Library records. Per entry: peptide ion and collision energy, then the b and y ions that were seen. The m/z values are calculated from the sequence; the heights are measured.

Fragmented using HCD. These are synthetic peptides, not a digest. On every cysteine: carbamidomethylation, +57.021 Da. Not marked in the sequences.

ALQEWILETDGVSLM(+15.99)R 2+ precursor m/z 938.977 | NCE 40
175.119   74% "y1", 185.128   81% "b2", 313.187   100% "b3",
322.154   7% "y2", 435.238   4% "y3", 442.230   70% "b4",
512.242   19% "y9++", 522.270   30% "y4", 628.309   33% "b5",
678.360   48% "y6", 741.393   15% "b6", 793.387   11% "y7",
894.435   26% "y8", 1023.478   15% "y9", 1136.562   30% "y10",
1249.646   15% "y11"

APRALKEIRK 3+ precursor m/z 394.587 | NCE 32
147.113   4% "y1", 198.621   3% "b4++", 208.653   2% "y3++",
273.174   4% "y4++", 303.214   7% "y2", 319.211   4% "b6++",
325.198   17% "b3", 337.221   8% "y5++", 383.732   12% "b7++",
396.235   30% "b4", 416.298   59% "y3", 507.333   6% "y8++",
509.319   47% "b5", 518.325   3% "b9++", 545.341   100% "y4",
555.859   73% "y9++", 637.414   13% "b6", 673.436   20% "y5",
766.457   4% "b7", 857.557   4% "y7"

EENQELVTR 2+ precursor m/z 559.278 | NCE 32
175.119   25% "y1", 259.092   12% "b2", 276.167   86% "y2",
373.135   15% "b3", 375.235   83% "y3", 488.319   100% "y4",
617.362   98% "y5", 745.420   45% "y6", 859.463   76% "y7"